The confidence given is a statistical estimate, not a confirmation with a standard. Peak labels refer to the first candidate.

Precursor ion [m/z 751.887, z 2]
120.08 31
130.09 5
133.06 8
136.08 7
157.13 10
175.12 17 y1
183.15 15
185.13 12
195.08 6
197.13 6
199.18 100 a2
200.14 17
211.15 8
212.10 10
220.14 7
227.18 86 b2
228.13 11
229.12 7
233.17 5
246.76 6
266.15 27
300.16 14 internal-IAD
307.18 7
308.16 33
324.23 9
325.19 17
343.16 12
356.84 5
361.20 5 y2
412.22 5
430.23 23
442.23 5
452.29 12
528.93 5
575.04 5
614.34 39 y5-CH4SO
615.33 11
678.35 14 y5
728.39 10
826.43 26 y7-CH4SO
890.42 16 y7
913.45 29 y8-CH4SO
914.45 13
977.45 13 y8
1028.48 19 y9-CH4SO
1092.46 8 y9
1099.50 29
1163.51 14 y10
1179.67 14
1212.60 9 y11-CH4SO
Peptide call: LLIADSPDGM[Oxidation]IWR
ID confidence: 0.99
PTMs: oxidation on M10
Calculated monoisotopic mass: 1501.7599 Da
Bonds covered: 8 of 12
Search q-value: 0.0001
Stretches of unproven order: P7-D8, G9-I11

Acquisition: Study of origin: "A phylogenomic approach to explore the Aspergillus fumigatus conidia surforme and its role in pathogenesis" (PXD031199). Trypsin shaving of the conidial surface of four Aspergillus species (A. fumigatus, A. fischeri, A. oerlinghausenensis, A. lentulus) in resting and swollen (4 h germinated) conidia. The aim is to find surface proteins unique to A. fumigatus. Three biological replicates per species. Trypsin shaving of 1e9 conidia for 5 min at 37 C, filtered, acidified, dried; nanoLC (C18, 90 min gradient) on Q Exactive HF, Top15 DDA, positive mode. Experimental condition: material: conidial surface peptides (trypsin shaving); medium: potato dextrose agar. Protein digestion was performed with trypsin. The peptides were measured on Q Exactive HF.